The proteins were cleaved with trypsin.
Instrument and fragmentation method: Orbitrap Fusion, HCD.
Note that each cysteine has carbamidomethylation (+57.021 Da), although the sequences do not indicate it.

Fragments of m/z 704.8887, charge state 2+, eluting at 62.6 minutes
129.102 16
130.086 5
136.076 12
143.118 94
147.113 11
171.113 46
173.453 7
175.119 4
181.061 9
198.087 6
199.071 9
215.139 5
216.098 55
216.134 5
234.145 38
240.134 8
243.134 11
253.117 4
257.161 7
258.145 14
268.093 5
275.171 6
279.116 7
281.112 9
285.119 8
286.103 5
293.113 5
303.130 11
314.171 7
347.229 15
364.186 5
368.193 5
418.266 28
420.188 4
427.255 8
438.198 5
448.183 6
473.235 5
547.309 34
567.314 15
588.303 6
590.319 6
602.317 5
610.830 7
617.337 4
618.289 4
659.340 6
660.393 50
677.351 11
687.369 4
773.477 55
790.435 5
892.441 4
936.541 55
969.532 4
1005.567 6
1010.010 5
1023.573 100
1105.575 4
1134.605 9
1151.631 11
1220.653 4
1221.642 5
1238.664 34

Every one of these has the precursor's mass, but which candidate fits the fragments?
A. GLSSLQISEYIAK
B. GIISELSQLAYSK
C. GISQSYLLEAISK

C, i.e. GISQSYLLEAISK. Matched b and y fragment ions: 5 for A, 4 for B and 14 for C.

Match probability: 99%
Peaks accounted for:
m/z 147.113: y1
m/z 234.145: y2
m/z 347.229: y3
m/z 418.266: y4
m/z 547.309: y5
m/z 660.393: y6
m/z 773.477: y7
m/z 936.541: y8
m/z 1023.573: y9
m/z 1151.631: y10
m/z 1238.664: y11
m/z 171.113: b2
m/z 258.145: b3
m/z 473.235: b5
m/z 129.102: y1-H2O
m/z 130.086: y1-NH3
m/z 216.134: y2-H2O
m/z 1005.567: y9-H2O
m/z 1134.605: y10-NH3
m/z 567.314: y10-H2O²⁺
m/z 1220.653: y11-H2O
m/z 1221.642: y11-NH3
m/z 610.830: y11-H2O²⁺
m/z 240.134: b3-H2O
m/z 368.193: b4-H2O
m/z 618.289: b6-H2O
m/z 143.118: a2
m/z 198.087: internal-SQ-H2O
m/z 215.139: internal-LE-CO
m/z 216.098: internal-SQ
m/z 243.134: internal-LE
m/z 285.119: internal-SQS-H2O
m/z 303.130: internal-SQS
m/z 314.171: internal-LEA
m/z 364.186: internal-SYL
m/z 427.255: internal-LLEA
m/z 136.076: immonium Y